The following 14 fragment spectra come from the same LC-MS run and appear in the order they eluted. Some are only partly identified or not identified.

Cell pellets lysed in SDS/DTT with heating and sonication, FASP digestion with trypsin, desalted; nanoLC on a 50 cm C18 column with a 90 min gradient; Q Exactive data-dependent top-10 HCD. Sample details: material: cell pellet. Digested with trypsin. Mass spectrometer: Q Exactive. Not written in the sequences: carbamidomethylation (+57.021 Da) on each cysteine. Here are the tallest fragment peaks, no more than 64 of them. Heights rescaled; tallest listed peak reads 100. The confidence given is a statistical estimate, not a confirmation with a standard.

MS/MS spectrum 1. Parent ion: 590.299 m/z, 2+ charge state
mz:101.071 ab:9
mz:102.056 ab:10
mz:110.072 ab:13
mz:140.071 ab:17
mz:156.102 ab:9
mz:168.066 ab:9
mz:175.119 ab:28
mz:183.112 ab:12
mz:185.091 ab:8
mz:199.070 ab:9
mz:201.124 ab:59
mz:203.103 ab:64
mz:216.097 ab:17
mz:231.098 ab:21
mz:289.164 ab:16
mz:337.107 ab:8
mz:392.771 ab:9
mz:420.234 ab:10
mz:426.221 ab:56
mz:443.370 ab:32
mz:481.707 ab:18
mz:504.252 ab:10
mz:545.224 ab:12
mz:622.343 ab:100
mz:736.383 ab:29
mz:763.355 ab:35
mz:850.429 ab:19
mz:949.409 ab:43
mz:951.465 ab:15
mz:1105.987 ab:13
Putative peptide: EVTNNPVHNR (0.99)
Formula: C48H78N18O17 | Calculated mass: 1178.5792 Da | Cleavages seen: 6 of 9 | Order not fixed by the main ion series: E1-T3, P6-V7
Matched peaks: 102.056 is a1, 110.072 is immonium H, 175.119 is y1, 201.124 is a2, 216.097 is internal TN, 289.164 is y2, 426.221 is y3, 622.343 is y5, 736.383 is y6, 850.429 is y7

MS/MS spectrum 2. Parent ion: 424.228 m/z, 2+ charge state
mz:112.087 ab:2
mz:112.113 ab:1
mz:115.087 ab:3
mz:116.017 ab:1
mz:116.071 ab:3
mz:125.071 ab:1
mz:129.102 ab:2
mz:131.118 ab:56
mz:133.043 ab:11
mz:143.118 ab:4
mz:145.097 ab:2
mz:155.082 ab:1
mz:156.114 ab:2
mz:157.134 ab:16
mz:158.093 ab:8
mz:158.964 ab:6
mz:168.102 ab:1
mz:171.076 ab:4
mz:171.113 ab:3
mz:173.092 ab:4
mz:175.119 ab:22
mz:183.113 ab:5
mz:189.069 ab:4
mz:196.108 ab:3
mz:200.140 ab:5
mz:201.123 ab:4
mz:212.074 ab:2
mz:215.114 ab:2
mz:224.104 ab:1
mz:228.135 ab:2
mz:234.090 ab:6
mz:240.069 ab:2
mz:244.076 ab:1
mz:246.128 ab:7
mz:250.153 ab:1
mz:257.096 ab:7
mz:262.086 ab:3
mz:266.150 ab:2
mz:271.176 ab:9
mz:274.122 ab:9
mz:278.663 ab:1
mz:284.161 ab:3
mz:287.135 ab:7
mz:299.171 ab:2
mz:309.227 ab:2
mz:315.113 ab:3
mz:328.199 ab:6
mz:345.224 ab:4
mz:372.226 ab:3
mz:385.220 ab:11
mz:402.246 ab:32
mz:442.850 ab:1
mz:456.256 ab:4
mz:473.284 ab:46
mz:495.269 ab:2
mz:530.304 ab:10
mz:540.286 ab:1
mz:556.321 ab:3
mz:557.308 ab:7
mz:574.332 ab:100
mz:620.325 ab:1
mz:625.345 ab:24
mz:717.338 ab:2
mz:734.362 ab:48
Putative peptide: LCTAGGIR (0.99)
Formula: C34H62N12O11S | Calculated mass: 846.4382 Da | Cleavages seen: 6 of 7 | Order not fixed by the main ion series: G6-I7
Matched peaks: 112.087 is immonium R-NH3, 133.043 is immonium C(cam), 143.118 is internal GI-CO, 145.097 is internal TA-CO, 155.082 is internal TA-H2O, 158.093 is y1-NH3, 171.113 is internal GI, 173.092 is internal TA, 175.119 is y1, 228.135 is internal GGI, 234.090 is internal CT-CO, 244.076 is internal CT-H2O, 246.128 is a2, 262.086 is internal CT, 271.176 is y2-NH3, 274.122 is b2, 278.663 is y6-H2O^2, 287.135 is internal TAGG, 299.171 is internal AGGI, 328.199 is y3-NH3, 345.224 is y3, 385.220 is y4-NH3, 402.246 is y4, 456.256 is y5-NH3, 473.284 is y5, 556.321 is y6-H2O, 557.308 is y6-NH3, 574.332 is y6, 717.338 is y7-NH3, 734.362 is y7

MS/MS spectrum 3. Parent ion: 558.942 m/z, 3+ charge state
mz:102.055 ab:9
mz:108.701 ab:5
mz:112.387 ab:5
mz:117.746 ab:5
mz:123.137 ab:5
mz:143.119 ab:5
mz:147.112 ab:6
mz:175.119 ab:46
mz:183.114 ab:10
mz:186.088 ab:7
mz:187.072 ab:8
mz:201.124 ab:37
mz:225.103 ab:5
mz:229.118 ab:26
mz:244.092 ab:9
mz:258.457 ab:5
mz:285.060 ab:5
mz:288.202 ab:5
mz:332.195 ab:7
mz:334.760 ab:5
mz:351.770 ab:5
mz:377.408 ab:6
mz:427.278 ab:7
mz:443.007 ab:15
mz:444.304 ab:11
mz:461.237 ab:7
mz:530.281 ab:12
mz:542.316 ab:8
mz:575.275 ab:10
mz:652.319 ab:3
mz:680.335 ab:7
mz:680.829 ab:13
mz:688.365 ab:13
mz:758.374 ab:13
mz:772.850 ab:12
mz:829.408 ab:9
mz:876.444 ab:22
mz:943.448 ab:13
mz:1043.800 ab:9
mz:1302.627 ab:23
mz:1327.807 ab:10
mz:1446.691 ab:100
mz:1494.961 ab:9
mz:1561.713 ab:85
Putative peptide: IDSGGGEVNASEDIRR (0.99)
Formula: C66H111N23O28 | Calculated mass: 1673.7969 Da | Cleavages seen: 8 of 15 | Order not fixed by the main ion series: G5-E7, V8-S11, E12-D13, I14-R15
Matched peaks: 102.055 is immonium E, 175.119 is y1, 186.088 is internal NA, 187.072 is internal GE, 201.124 is a2, 229.118 is b2, 244.092 is internal GGE, 427.278 is y3-NH3, 444.304 is y3, 530.281 is y9^2, 680.335 is y13^2, 688.365 is y5, 758.374 is y6-NH3, 772.850 is y15-NH3^2, 829.408 is y7-NH3, 943.448 is y8-NH3, 1302.627 is y12, 1446.691 is y14, 1561.713 is y15

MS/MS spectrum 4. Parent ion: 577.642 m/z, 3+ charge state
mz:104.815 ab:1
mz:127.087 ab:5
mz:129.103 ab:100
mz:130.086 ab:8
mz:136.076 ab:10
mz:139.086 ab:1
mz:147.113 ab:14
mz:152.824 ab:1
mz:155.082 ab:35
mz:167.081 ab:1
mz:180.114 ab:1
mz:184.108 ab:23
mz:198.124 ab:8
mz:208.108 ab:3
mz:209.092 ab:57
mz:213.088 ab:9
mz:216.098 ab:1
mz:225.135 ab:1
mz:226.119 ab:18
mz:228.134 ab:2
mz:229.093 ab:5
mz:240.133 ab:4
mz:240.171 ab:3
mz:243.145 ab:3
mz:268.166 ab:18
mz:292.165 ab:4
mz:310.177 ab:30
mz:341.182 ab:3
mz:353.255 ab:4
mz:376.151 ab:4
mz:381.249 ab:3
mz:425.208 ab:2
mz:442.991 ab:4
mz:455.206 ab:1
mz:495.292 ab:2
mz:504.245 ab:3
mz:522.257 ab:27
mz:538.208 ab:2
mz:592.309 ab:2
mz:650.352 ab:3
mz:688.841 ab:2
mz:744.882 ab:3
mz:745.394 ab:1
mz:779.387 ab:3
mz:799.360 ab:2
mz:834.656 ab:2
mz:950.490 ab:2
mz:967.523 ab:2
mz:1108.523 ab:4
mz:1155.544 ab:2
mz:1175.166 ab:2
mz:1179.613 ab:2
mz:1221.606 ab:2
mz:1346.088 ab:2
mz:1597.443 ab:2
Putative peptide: NKPGILNNTEKPDYK (0.99)
Formula: C76H123N21O25 | Calculated mass: 1729.8999 Da | Cleavages seen: 9 of 14 | Order not fixed by the main ion series: N1-K2, P3-I5, N7-T9
Matched peaks: 129.103 is y1-H2O, 130.086 is y1-NH3, 136.076 is immonium Y, 147.113 is y1, 225.135 is b2-H2O, 226.119 is b2-NH3, 243.145 is b2, 268.166 is internal PGI, 292.165 is y2-H2O, 310.177 is y2, 341.182 is internal KPD, 376.151 is internal PDY, 381.249 is internal PGIL, 425.208 is y3, 495.292 is internal PGILN, 504.245 is y4-H2O, 522.257 is y4, 650.352 is y5, 744.882 is y13^2, 779.387 is y6, 1108.523 is y9, 1221.606 is y10

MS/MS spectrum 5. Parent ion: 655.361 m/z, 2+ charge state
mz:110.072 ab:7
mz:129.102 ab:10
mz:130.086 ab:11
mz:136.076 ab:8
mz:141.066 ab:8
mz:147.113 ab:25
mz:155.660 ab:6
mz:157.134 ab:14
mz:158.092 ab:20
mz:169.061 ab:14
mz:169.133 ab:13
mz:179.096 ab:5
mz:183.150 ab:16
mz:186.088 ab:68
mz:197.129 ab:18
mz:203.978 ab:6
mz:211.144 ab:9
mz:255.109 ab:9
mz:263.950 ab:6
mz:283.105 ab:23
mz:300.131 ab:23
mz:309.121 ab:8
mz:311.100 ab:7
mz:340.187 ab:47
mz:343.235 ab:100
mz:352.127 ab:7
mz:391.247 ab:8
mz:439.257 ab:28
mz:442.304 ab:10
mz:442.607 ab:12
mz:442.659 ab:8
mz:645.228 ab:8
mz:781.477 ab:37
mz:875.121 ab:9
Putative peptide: ANNASAPIEVPVK (0.99)
Formula: C57H96N16O19 | Calculated mass: 1308.7038 Da | Cleavages seen: 6 of 12 | Order not fixed by the main ion series: A1-N2, A4-A6, P7-E9, P11-V12
Matched peaks: 129.102 is y1-H2O, 130.086 is y1-NH3, 147.113 is y1, 158.092 is a2, 169.061 is b2-NH3, 169.133 is internal VP-CO, 183.150 is internal PI-CO, 186.088 is b2, 197.129 is internal VP, 211.144 is internal PI, 283.105 is b3-NH3, 300.131 is b3, 340.187 is internal PIE, 343.235 is y3, 391.247 is y7^2, 439.257 is internal PIEV, 442.304 is y4, 781.477 is y7

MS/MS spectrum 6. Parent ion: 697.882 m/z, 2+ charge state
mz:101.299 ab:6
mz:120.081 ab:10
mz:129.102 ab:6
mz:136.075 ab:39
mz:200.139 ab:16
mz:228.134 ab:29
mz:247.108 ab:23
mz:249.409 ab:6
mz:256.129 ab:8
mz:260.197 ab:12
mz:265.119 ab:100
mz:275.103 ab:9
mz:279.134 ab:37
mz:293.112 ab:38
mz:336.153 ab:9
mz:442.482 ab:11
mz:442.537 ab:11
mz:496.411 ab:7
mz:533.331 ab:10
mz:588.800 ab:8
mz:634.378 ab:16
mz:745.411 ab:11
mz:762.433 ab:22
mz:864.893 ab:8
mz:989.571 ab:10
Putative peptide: EYINIQTSSVIK (0.99)
Formula: C62H103N15O21 | Calculated mass: 1393.7453 Da | Cleavages seen: 6 of 11 | Order not fixed by the main ion series: E1-Y2, N4-I5, S8-V10, I11-K12
Matched peaks: 129.102 is y1-H2O, 136.075 is immonium Y, 200.139 is internal IN-CO, 228.134 is internal IN, 260.197 is y2, 265.119 is a2, 275.103 is b2-H2O, 293.112 is b2, 533.331 is y5, 634.378 is y6, 745.411 is y7-NH3, 762.433 is y7, 989.571 is y9

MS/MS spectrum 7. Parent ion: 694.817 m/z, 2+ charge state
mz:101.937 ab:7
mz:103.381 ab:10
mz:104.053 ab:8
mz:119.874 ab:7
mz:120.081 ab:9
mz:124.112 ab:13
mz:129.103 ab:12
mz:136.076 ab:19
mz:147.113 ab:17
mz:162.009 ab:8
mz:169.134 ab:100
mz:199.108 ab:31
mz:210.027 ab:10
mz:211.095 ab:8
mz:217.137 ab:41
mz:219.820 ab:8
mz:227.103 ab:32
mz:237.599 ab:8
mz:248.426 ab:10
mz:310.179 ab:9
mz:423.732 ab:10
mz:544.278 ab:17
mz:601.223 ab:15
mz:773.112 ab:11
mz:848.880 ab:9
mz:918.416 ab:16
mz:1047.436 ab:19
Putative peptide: LMPEMQDSFYK (0.99)
Formula: C62H93N13O19S2 | Calculated mass: 1387.6152 Da | Cleavages seen: 5 of 10 | Order not fixed by the main ion series: L1-P3, M5-D7, S8-F9
Matched peaks: 104.053 is immonium M, 120.081 is immonium F, 129.103 is y1-H2O, 136.076 is immonium Y, 147.113 is y1, 217.137 is a2, 310.179 is y2, 544.278 is y4, 918.416 is y7, 1047.436 is y8

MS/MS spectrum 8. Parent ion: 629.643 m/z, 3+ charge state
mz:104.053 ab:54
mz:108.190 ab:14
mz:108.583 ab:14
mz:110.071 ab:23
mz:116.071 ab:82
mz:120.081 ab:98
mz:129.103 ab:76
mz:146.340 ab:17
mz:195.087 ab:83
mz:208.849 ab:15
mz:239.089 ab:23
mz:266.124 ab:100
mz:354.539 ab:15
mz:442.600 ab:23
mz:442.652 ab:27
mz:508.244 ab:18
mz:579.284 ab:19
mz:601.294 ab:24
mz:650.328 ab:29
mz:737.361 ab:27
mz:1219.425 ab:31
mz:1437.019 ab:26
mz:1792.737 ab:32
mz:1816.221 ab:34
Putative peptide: GHAIEAASLTGMFGAKDNP (0.90)
Formula: C81H127N23O27S | Calculated mass: 1885.8992 Da | Cleavages seen: 8 of 18 | Order not fixed by the main ion series: G1-H2, I4-E5, L9-F13, G14-N18
Matched peaks: 104.053 is immonium M, 110.071 is immonium H, 116.071 is y1, 120.081 is immonium F, 195.087 is b2, 266.124 is b3, 508.244 is b5, 579.284 is b6, 601.294 is y6, 650.328 is b7, 737.361 is b8

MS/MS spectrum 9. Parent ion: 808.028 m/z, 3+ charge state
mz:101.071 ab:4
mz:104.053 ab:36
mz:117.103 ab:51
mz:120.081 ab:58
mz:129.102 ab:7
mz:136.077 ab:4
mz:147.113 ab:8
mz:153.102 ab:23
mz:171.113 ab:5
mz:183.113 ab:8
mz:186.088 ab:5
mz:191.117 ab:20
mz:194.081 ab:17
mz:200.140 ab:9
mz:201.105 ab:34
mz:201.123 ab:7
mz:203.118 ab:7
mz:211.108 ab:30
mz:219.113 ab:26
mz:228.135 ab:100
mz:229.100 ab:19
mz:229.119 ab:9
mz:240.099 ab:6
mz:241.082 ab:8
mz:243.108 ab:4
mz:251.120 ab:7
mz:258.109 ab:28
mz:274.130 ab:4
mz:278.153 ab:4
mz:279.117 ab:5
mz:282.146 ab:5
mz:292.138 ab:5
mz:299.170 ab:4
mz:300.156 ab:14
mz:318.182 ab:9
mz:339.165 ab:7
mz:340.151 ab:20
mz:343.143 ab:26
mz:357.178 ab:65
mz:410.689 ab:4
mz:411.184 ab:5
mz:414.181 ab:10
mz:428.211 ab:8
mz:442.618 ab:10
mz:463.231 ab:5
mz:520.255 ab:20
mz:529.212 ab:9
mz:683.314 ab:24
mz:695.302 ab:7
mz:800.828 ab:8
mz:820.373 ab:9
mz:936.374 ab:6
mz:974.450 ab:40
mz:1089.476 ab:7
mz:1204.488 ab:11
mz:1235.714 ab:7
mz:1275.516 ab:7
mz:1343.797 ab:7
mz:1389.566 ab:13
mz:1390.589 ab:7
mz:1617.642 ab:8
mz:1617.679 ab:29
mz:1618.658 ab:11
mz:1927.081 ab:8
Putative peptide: VQEVAFMPMNADDGPHYGANMK (0.99)
Formula: C104H156N28O33S3 | Calculated mass: 2421.0552 Da | Cleavages seen: 13 of 21 | Order not fixed by the main ion series: V1-Q2, V4-M7, P8-M9, N10-A11, G14-P15, A19-N20
Matched peaks: 101.071 is immonium Q, 104.053 is immonium M, 120.081 is immonium F, 129.102 is y1-H2O, 136.077 is immonium Y, 147.113 is y1, 171.113 is internal VA, 186.088 is internal NA, 191.117 is internal AF-CO, 200.140 is a2, 201.105 is internal MP-CO, 201.123 is internal EV-CO, 211.108 is b2-NH3, 219.113 is internal AF, 228.135 is b2, 229.100 is internal MP, 229.119 is internal EV, 240.099 is internal QE-H2O, 243.108 is internal GAN, 251.120 is internal FM-CO, 258.109 is internal QE, 278.153 is y2, 279.117 is internal FM, 282.146 is internal EVA-H2O, 292.138 is internal GPH, 300.156 is internal EVA, 318.182 is internal VAF, 339.165 is b3-H2O, 340.151 is b3-NH3, 343.143 is internal PMN, 357.178 is b3, 410.689 is y7^2, 414.181 is internal PMNA, 428.211 is internal QEVA, 463.231 is y4, 520.255 is y5, 683.314 is y6, 695.302 is y13^2, 800.828 is y15-NH3^2, 820.373 is y7, 974.450 is y9, 1089.476 is y10, 1204.488 is y11, 1389.566 is y13, 1617.679 is y15

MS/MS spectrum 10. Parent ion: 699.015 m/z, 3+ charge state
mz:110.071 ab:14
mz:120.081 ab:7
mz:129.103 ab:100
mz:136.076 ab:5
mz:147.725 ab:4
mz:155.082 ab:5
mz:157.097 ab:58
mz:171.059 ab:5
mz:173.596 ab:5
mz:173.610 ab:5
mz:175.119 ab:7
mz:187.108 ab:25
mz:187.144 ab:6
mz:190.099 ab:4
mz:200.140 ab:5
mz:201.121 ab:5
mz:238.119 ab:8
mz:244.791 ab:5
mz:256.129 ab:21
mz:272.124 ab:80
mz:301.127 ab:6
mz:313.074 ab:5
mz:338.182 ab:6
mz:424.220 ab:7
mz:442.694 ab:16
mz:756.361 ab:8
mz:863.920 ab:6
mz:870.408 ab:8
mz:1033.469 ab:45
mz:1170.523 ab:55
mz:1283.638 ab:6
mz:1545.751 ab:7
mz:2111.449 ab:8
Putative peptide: GVDVPGTVSIHYNETGFFR (0.90)
Formula: C95H139N25O29 | Calculated mass: 2094.0171 Da | Cleavages seen: 7 of 18 | Order not fixed by the main ion series: G1-V2, V4-I10, E14-F18
Matched peaks: 110.071 is immonium H, 120.081 is immonium F, 129.103 is a2, 136.076 is immonium Y, 155.082 is internal PG, 157.097 is b2, 175.119 is y1, 187.108 is internal VS, 201.121 is internal TV, 238.119 is internal PGT-H2O, 256.129 is internal PGT, 272.124 is b3, 301.127 is internal HY, 338.182 is internal SIH, 756.361 is y6, 870.408 is y7, 1033.469 is y8, 1170.523 is y9

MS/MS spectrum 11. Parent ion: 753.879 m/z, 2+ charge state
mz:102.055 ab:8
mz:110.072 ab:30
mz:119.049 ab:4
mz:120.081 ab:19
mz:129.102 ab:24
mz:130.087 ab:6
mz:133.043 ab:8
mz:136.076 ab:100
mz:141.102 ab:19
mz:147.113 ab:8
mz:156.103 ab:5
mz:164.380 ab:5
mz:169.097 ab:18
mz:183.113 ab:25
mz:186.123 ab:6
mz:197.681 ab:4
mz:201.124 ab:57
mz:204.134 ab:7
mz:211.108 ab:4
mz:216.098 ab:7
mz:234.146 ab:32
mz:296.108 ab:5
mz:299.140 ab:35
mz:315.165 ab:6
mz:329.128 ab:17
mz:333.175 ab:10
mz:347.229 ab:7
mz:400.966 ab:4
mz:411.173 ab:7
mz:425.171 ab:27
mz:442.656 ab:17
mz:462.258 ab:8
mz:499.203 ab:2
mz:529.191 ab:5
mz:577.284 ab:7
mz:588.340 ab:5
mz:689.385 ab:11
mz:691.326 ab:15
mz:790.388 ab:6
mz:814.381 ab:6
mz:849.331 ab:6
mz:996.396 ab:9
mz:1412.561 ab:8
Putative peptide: YYTNYITAAIEGK (0.90)
Formula: C70H103N15O22 | Calculated mass: 1505.7402 Da | Cleavages seen: 5 of 12 | Order not fixed by the main ion series: Y1-I6, A8-I10
Matched peaks: 102.055 is immonium E, 129.102 is y1-H2O, 130.087 is y1-NH3, 136.076 is immonium Y, 147.113 is y1, 186.123 is y2-H2O, 204.134 is y2, 299.140 is a2, 315.165 is y3-H2O, 333.175 is y3, 588.340 is y6, 689.385 is y7

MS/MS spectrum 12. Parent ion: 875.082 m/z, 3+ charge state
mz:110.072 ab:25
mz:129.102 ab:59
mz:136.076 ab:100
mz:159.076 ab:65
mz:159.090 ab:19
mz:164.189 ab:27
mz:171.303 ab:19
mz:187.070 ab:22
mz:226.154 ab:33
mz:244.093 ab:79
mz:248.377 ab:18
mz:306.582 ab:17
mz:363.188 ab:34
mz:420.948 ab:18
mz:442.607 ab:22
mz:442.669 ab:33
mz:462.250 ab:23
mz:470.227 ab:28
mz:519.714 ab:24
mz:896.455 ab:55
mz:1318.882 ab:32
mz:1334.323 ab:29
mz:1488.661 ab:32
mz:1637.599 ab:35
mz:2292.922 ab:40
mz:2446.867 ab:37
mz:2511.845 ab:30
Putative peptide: DAGLDPEKDYPKTWEDMVAVSEK (0.60) or none of these (0.40)
Matched peaks: 129.102 is y1-H2O, 136.076 is immonium Y, 159.076 is a2, 159.090 is immonium W, 187.070 is b2, 244.093 is b3, 363.188 is y3, 462.250 is y4, 470.227 is internal DPEK

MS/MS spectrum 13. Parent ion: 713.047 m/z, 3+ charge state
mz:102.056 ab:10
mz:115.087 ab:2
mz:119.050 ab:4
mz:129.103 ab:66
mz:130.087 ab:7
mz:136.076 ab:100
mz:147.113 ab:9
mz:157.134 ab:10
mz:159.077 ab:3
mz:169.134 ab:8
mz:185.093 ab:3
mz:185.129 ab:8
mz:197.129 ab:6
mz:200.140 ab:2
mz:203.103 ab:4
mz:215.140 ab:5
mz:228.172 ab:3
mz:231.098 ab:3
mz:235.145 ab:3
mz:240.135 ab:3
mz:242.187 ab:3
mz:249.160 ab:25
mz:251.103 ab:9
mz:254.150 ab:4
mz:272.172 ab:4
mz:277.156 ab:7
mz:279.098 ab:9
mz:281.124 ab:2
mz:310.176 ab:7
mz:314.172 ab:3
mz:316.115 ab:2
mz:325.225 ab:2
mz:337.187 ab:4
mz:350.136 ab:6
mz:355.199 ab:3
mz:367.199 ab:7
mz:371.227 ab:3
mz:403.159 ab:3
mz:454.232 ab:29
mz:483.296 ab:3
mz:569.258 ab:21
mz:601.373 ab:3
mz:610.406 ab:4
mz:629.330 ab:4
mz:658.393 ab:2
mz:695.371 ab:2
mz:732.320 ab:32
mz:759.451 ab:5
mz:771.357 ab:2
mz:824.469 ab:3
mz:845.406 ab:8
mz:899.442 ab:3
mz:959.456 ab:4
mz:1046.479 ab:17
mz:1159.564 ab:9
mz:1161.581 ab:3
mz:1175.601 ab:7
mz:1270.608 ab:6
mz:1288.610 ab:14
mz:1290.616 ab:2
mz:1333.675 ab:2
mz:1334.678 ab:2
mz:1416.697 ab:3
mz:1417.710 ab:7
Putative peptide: ALELYTLSATSDDFPLKPR (0.90)
Formula: C97H153N23O31 | Calculated mass: 2136.1103 Da | Cleavages seen: 6 of 18 | Order not fixed by the main ion series: A1-L2, L4-L7, S8-A9, T10-F14, P15-K17, P18-R19
Matched peaks: 102.056 is immonium E, 136.076 is immonium Y, 157.134 is a2, 185.129 is b2, 272.172 is y2, 314.172 is b3, 610.406 is y5, 1175.601 is y10, 1333.675 is y12, 1334.678 is y12 isotope

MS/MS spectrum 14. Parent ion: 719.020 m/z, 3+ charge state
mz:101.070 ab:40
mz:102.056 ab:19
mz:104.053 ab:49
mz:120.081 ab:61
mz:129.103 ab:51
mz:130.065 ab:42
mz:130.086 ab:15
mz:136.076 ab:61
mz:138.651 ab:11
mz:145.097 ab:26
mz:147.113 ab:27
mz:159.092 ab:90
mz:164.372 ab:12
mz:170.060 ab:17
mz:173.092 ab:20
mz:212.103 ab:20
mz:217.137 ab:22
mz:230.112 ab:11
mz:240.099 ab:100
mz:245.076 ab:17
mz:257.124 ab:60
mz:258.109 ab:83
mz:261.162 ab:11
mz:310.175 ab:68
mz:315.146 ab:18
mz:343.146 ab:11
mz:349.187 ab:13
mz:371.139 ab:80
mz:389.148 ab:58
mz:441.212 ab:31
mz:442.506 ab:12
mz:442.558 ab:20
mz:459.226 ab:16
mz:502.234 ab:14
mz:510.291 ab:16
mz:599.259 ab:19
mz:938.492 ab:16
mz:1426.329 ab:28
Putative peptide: EQMIWQQTATADELSIYK (0.90)
Formula: C95H147N23O32S | Calculated mass: 2154.0303 Da | Cleavages seen: 7 of 17 | Order not fixed by the main ion series: E1-Q2, W5-T10, A11-L14, S15-I16
Matched peaks: 101.070 is immonium Q, 102.056 is a1, 104.053 is immonium M, 129.103 is y1-H2O, 130.086 is y1-NH3, 136.076 is immonium Y, 145.097 is internal TA-CO, 147.113 is y1, 159.092 is immonium W, 173.092 is internal TA, 230.112 is a2, 240.099 is b2-H2O, 245.076 is internal DE, 257.124 is internal QQ, 258.109 is b2, 310.175 is y2, 315.146 is internal WQ, 371.139 is b3-H2O, 389.148 is b3, 502.234 is b4, 510.291 is y4, 938.492 is y8